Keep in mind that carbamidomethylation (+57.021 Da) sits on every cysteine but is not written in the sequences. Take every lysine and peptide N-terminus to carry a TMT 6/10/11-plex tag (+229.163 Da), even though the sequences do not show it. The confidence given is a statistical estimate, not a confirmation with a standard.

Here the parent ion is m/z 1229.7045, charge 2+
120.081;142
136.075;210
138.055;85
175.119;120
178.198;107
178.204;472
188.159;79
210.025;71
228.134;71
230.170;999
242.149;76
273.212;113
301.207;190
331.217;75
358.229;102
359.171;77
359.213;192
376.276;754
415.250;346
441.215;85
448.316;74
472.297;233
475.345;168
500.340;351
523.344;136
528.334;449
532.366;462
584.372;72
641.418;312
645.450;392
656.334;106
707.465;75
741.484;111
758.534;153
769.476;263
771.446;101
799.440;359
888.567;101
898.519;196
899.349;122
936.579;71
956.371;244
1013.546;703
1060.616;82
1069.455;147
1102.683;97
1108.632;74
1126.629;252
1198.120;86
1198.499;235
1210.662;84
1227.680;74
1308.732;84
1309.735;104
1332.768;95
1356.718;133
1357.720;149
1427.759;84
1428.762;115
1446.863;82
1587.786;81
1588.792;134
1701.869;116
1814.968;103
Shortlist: {"AGGILQEDITEACLILGVK": "very high, 99%"}
Mods: only the fixed ones
Molecular formula: C103[13C]8H190N24[15N]2O33S
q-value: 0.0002
From protein: Alpha-aminoadipic semialdehyde synthase, mitochondrial (Aass, Q99K67)
Residues: 75-93
Peak assignments: [(230.170, "tag ion"), (376.276, "y1"), (1013.546, "b8"), (532.366, "y3"), (528.334, "b4"), (645.450, "y4"), (500.340, "a4"), (415.250, "b3"), (641.418, "b5"), (769.476, "b6"), (1126.629, "b9"), (898.519, "b7"), (301.207, "b1"), (475.345, "y2"), (758.534, "y5"), (1357.720, "b11+i"), (1588.792, "b13+i"), (1356.718, "b11"), (1428.762, "b12+i"), (273.212, "a1"), (741.484, "a6"), (358.229, "b2"), (1102.683, "y8"), (1332.768, "y10"), (1210.662, "b10-NH3"), (1427.759, "b12"), (1587.786, "b13"), (242.149, "int LQ"), (1227.680, "b10"), (228.134, "int GGI")]

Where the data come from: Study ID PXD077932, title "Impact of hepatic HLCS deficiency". Organism(s): Mus musculus. Sample details: run type: fraction series; material: liver; genotype: Hlcs floxed; time: 24 h fasted; tmt mix: eGFP-injected control and iCre-injected Hlcs liver knockout; fraction: 7. Digestion was done with trypsin. Mass spectrometer Orbitrap Fusion Lumos, fragmentation HCD.